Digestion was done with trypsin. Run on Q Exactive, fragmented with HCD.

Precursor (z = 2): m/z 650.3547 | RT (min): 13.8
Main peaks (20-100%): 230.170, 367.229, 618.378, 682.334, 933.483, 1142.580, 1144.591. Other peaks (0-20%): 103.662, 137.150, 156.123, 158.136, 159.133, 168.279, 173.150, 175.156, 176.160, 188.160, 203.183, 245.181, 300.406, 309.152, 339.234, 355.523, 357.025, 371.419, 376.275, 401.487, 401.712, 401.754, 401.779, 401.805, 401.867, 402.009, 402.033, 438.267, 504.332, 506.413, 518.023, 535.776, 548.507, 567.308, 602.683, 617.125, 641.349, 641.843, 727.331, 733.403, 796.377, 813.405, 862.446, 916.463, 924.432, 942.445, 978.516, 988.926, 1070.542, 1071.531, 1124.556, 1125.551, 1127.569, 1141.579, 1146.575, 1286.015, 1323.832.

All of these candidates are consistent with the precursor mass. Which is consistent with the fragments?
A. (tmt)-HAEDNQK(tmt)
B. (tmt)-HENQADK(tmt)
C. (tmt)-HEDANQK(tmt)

A
Matching b and y ions: 12 for A, 4 for B and 8 for C.

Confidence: almost certain
Peak annotations: 230.170: cleaved tag | 367.229: b1 | 933.483: y6 | 618.378: y3 | 682.334: b4 | 339.234: a1 | 567.308: b3 | 376.275: y1 | 733.403: y4 | 438.267: b2 | 862.446: y5 | 796.377: b5 | 504.332: y2 | 641.843: prec-NH3²⁺ | 916.463: y6-NH3 | 924.432: b6 | 641.349: prec-H2O²⁺